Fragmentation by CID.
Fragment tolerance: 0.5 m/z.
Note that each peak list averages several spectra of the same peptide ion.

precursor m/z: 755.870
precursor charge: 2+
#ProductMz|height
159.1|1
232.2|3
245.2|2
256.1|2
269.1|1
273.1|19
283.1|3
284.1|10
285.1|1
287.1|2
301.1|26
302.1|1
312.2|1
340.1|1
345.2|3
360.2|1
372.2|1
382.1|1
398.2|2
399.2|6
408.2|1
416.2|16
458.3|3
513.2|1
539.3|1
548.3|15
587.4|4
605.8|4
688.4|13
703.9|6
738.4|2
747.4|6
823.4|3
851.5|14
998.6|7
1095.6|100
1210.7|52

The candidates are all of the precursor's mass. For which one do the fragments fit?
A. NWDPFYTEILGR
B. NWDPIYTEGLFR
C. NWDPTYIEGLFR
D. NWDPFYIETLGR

A
Match counts for b and y ions: 15 for A, 8 for B, 8 for C and 13 for D.

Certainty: 0.99
Annotated peaks: y9 1095.6, y10 1210.7, b2 301.1, a2 273.1, b3 416.2, y9 2+ 548.3, y7 851.5, y6 688.4, b2-NH3 284.1, y8 998.6, b3-NH3 399.2, y5 587.4, y10 2+ 605.8, y4 458.3, y3 345.2, b2-H2O 283.1, b6 823.4, y2 232.2, b3-H2O 398.2, b4 513.2, imm. W 159.1